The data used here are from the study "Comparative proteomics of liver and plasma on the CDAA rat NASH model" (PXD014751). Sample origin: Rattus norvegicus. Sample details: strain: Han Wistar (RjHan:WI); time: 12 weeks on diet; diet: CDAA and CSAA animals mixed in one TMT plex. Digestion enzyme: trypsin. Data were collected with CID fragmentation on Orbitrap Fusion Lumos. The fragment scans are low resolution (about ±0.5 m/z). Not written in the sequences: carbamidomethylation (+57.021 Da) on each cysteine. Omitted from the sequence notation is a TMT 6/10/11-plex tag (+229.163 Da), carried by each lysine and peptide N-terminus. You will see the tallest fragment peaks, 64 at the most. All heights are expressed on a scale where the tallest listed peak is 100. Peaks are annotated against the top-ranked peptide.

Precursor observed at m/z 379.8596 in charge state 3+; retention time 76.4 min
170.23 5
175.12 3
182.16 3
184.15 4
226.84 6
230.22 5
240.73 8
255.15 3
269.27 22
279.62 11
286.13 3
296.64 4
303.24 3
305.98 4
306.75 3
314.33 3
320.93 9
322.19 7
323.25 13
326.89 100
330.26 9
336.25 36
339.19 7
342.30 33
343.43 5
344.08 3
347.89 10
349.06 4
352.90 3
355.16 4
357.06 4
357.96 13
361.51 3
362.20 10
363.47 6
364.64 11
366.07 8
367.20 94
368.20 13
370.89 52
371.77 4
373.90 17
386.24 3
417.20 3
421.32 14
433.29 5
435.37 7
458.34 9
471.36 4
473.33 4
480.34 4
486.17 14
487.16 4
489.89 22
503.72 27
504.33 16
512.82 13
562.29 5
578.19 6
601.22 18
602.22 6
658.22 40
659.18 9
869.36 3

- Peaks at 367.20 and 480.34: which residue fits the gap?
  gap=113.14; residue=leucine or isoleucine (L/I); residue mass=113.08

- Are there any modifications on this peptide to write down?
  No, nothing to report.

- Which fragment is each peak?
  m/z 486.17: y4
m/z 601.22: y5 +D
m/z 658.22: y6 +G
m/z 386.24: y7²⁺ +I
m/z 367.20: b1 +H
m/z 480.34: b2 +I
m/z 240.73: b2²⁺
m/z 326.89: b4²⁺ +GD
m/z 355.16: b5²⁺ +G
m/z 869.36: b6 +C
m/z 435.37: b6²⁺
m/z 503.72: b7²⁺ +H
m/z 336.25: b7³⁺
m/z 339.19: a1
m/z 269.27: b3²⁺ or y2
m/z 373.90: prec-H2O³⁺
m/z 368.20: b1 M+1
m/z 487.16: y4 M+1
m/z 602.22: y5 M+1
m/z 659.18: y6 M+1

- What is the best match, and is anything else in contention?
  HIGDGCHL [very strong, 99%]

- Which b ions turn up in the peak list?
  b1, b2, b4, b5, b6 and b7.